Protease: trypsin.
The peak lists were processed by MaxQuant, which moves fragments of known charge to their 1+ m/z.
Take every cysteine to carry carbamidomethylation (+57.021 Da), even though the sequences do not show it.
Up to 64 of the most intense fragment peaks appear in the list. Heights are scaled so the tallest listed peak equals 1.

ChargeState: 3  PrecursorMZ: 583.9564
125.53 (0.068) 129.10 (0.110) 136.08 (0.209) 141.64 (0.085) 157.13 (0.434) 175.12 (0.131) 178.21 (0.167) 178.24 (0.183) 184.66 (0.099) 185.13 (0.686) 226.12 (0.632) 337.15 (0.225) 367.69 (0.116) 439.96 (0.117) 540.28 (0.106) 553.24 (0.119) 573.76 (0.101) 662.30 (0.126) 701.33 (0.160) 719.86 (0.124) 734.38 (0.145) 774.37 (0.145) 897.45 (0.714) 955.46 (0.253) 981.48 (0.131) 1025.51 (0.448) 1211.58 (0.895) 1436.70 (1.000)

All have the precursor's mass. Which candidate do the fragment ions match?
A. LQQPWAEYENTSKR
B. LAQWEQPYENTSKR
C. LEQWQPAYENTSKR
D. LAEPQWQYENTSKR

The answer is D. A count of matched b and y ions gives 4 for A, 5 for B, 4 for C and 8 for D.

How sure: very strong
Peaks accounted for: 136.08 imm. Y | 157.13 a_2 | 175.12 y_1 | 185.13 b_2 | 226.12 int(PQ) | 367.69 y_6^2+ | 734.38 y_6 | 774.37 y_12-H2O^2+ | 897.45 y_7 | 1025.51 y_8 | 1211.58 y_9 | 1436.70 y_11